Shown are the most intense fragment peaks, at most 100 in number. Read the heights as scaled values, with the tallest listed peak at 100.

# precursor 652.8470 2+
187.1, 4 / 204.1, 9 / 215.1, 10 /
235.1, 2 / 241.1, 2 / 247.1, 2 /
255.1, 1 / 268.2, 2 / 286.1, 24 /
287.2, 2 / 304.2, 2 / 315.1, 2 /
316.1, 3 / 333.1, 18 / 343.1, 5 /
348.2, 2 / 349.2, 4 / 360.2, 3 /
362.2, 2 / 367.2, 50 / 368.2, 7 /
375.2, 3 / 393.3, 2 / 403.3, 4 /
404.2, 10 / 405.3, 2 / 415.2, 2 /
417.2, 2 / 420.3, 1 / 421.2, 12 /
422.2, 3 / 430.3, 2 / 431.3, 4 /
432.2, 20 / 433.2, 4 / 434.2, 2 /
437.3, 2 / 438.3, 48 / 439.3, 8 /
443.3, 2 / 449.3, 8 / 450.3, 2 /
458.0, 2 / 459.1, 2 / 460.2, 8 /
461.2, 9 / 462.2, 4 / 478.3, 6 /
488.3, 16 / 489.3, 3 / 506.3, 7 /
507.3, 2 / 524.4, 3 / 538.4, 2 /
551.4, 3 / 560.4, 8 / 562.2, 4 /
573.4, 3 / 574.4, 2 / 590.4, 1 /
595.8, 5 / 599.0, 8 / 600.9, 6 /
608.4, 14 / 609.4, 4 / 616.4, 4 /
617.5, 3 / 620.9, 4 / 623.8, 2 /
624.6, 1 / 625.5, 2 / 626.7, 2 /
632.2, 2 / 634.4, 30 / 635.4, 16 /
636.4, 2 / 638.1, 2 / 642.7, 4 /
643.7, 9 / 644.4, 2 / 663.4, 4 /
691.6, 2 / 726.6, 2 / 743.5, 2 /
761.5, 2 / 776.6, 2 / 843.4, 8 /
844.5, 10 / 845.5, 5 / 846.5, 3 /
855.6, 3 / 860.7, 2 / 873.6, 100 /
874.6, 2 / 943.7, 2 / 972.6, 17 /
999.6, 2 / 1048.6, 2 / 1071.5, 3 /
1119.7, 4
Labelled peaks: y4 = 461.2 | y5 +T = 562.2 | y6 +T = 663.4 | y8 +PL = 873.6 | y9 +V = 972.6 | y10 +M(+15.99) = 1119.7 | y10^2+ = 560.4 | y11^2+ +A = 595.8 | b3 +NAM(+15.99) = 333.1 | b4 +V = 432.2 | b8 = 844.5 | y4-18 = 443.3 | y8-18 = 855.6 | b3-18 = 315.1 | b3-17 = 316.1 | a4 = 404.2 | precursor-18^2+ = 643.7 | b4 isotope = 433.2 | y4 isotope = 462.2 | b8 isotope = 845.5 | y8 isotope = 874.6
Best match: NAM(+15.99)VPLTTVNTK - near certain
PTMs: oxidation on M3
Molecular formula: C55H97N15O19S
Error: -0.9 ppm
Intensity explained: 36%
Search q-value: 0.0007
Protein match: ATP-dependent Clp protease ATP-binding subunit ClpX (SAMN02745229_00892, A0A1M5V6J9)
Location: 309-320
Taxon: Butyrivibrio fibrisolvens
Measured neutral mass: 1303.679 Da

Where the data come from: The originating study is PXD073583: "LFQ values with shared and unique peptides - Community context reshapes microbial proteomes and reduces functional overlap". Cell pellets sonicated, proteins separated by SDS-PAGE with in-gel digestion, or S-Trap plus basic pH reversed-phase fractionation for pairwise pellets; supernatants enriched with StrataClean beads then gel. C18 nanoLC, CID data-dependent MS/MS on LTQ Orbitrap, Velos Pro or Elite. Conditions of this sample: medium: YCFA medium. The proteins underwent trypsin digestion. The peptide ions were fragmented by CID. The fragment scans are low resolution (about ±0.5 m/z).